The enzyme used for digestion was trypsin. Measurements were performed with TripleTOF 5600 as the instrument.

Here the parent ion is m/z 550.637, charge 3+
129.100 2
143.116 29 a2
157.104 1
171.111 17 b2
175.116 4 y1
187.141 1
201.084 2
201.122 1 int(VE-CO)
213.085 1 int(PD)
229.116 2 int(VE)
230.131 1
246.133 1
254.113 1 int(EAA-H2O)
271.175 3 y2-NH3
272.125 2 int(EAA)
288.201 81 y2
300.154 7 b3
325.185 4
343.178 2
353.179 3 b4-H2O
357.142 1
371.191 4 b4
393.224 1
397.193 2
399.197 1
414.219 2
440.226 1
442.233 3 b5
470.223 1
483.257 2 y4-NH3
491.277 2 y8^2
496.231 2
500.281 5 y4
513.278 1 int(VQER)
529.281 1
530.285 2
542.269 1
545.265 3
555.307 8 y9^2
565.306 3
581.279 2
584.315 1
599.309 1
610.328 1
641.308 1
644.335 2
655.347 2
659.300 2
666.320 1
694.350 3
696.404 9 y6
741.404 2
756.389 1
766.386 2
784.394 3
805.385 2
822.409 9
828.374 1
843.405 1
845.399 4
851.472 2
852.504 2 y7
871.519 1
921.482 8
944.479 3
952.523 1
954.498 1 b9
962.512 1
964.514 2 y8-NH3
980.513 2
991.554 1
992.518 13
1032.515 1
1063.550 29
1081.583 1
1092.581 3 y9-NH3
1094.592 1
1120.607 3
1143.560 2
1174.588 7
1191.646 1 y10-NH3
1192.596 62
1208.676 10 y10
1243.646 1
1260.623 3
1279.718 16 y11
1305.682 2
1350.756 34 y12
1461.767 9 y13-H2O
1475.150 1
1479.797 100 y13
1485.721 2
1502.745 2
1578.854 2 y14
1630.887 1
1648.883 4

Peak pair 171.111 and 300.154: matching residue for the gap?
A residue mass of 129.043, that of glutamate (E), matches the observed gap of 129.043.

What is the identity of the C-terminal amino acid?
It is arginine (R).

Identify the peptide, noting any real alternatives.
1. AVEAAVQERPVPDIR: high, 99%

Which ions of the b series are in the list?
b2, b3, b4, b5 and b9.

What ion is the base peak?
m/z 1479.797, ion y13, the last 13 residues (EAAVQERPVPDIR), charge 1+.

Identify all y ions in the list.
y1, y2, y4, y6, y7, y8, y9, y10, y11, y12, y13 and y14.